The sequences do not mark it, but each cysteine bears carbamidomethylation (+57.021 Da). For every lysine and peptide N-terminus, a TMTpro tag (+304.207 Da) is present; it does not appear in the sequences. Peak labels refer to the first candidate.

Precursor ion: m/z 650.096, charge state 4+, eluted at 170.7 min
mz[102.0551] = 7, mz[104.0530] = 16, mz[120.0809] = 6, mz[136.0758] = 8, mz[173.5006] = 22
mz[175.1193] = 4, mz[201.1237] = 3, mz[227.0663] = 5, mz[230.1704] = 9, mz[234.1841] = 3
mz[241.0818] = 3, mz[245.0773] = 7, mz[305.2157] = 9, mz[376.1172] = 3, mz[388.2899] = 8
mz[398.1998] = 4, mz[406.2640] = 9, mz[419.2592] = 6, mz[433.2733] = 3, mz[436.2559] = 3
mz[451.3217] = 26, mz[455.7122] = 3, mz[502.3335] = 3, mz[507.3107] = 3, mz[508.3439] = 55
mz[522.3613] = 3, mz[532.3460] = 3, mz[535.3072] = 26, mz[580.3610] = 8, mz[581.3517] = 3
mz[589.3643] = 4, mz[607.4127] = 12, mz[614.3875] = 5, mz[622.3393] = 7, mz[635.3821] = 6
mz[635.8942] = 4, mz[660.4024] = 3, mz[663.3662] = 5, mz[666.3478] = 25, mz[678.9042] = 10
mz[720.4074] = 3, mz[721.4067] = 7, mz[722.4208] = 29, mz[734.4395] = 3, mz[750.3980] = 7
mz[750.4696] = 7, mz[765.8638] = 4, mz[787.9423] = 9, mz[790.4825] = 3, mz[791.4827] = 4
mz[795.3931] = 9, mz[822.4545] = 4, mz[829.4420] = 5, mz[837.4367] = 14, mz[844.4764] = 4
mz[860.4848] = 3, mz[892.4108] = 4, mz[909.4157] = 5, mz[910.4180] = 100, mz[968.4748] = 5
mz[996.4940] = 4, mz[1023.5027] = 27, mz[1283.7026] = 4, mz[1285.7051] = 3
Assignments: [(451.3217, "y1"), (508.3439, "y2"), (607.4127, "y3"), (678.9042, "y7^2+"), (722.4208, "y8^2+"), (787.9423, "y9^2+"), (844.4764, "y10^2+"), (406.2640, "b1"), (535.3072, "b2"), (666.3478, "b3"), (795.3931, "b4"), (910.4180, "b5"), (1023.5027, "b6"), (892.4108, "b5-H2O"), (507.3107, "a2"), (227.0663, "int. ED-H2O"), (245.0773, "int. ED"), (376.1172, "int. MED"), (663.3662, "int. KDD"), (750.3980, "int. SKDD"), (102.0551, "imm. E"), (104.0530, "imm. M"), (305.2157, "cleaved tag")]
Possible identities:
  TEMEDLMSSKDDVGK - 0.99
Monoisotopic mass: 2596.3546 Da
Bond coverage: 11 of 14
Organism: Mus musculus
Residues whose order the peaks leave open: S9-D12

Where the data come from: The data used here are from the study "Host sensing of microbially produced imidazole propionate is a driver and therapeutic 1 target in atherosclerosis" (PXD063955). The analysed material came from Mus musculus. Proteins were proteolysed with trypsin. Fragmentation was carried out by HCD, with Orbitrap Fusion as the instrument.